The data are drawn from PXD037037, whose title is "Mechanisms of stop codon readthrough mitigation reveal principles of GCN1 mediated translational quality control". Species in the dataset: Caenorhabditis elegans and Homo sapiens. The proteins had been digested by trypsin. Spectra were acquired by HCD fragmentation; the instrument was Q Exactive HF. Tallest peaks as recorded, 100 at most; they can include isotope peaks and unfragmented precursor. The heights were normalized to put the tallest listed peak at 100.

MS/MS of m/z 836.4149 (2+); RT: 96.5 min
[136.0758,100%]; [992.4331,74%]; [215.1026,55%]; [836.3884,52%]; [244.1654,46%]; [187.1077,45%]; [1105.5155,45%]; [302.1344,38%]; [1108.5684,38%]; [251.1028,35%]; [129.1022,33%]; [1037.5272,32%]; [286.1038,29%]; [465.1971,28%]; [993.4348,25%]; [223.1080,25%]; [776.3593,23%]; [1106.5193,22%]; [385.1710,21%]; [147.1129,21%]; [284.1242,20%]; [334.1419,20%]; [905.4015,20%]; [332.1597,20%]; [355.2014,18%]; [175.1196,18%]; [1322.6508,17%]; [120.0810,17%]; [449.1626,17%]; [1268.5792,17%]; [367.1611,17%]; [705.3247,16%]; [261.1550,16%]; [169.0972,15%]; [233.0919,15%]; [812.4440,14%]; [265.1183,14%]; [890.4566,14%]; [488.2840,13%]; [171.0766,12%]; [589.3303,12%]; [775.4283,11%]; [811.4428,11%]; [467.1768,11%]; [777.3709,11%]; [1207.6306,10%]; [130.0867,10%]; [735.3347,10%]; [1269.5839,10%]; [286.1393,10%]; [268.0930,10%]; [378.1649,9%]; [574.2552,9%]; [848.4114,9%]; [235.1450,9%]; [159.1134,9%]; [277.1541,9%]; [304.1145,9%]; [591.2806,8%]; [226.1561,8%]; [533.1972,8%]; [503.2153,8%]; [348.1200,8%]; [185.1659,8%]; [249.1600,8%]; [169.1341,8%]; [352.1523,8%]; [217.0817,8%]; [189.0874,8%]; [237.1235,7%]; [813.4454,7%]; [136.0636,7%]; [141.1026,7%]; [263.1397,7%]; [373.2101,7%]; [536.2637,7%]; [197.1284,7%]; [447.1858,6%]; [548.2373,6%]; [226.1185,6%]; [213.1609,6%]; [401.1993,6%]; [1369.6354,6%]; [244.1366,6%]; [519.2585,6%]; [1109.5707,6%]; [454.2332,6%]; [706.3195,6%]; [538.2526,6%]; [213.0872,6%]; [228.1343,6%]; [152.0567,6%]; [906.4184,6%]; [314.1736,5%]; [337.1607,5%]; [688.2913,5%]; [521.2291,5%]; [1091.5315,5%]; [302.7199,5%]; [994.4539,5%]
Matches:
1. YSVDVAFDK(+58.01)TNINK [moderate, 75%]
Peak annotations: 120.0810 = imm. F; 129.1022 = y1-H2O+; 130.0867 = y1-NH3+; 136.0758 = imm. Y; 147.1129 = y1+; 223.1080 = a2+; 233.0919 = b2-H2O+; 251.1028 = b2+; 261.1550 = y2+; 284.1242 = int. SVD-H2O; 286.1393 = int. DVA; 302.1344 = int. SVD; 332.1597 = b3-H2O+; 334.1419 = int. AFD; 447.1858 = b4-H2O+; 465.1971 = b4+; 488.2840 = y4+; 589.3303 = y5+; 775.4283 = y6+; 890.4566 = y7+; 1037.5272 = y8+; 1091.5315 = y9-NH3+; 1108.5684 = y9+; 1109.5707 = y9+ M+1; 1207.6306 = y10+; 1322.6508 = y11+